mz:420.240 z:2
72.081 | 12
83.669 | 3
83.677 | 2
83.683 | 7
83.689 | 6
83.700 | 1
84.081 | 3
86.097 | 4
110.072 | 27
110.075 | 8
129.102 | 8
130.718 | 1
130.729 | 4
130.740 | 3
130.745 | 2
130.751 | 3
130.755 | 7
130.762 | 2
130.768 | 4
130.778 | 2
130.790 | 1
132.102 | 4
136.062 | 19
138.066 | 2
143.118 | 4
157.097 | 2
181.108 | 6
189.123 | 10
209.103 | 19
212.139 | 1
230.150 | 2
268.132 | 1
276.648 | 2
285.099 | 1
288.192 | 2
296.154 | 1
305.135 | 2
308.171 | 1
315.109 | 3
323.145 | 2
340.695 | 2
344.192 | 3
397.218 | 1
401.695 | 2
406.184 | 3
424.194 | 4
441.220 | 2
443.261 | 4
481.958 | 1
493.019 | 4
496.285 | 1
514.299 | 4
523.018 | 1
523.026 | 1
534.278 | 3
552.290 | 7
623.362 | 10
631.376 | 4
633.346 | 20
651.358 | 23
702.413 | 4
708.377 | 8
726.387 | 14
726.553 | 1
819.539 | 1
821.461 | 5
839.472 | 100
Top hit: HANTKVGL (prob. 0.99)
PTMs: none
Calculated mass: 838.4661 Da
Matched intensity: 67%
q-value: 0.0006
Organism: Homo sapiens
Neutral mass: 838.465 Da
Fragment ions: 132.10 (y1+) | 189.12 (y2+) | 288.19 (y3+) | 631.38 (y6+) | 702.41 (y7+) | 209.10 (b2+) | 323.15 (b3+) | 424.19 (b4+) | 552.29 (b5+) | 276.65 (b5++) | 651.36 (b6+) | 708.38 (b7+) | 305.14 (b3-H2O+) | 406.18 (b4-H2O+) | 534.28 (b5-H2O+) | 268.13 (b5-NH3++) | 633.35 (b6-H2O+) | 181.11 (a2+) | 623.36 (a6+) | 839.47 (parent+) | 344.19 (NTK internal) | 443.26 (NTKV internal) | 72.08 (Imm-V) | 84.08 (Imm-K-NH3) | 86.10 (Imm-L/I) | 110.07 (Imm-H)

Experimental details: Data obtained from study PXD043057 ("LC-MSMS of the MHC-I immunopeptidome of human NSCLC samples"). The biological material was derived from Homo sapiens. Experimental condition: material: lung tumor tissue; clinical group: non-small cell lung carcinoma; extract: MHC class I immunoprecipitation (W6/32), eluted peptides. Keep in mind that nobody digested this sample with a protease before measuring it. Note that the instrument was orbitrap.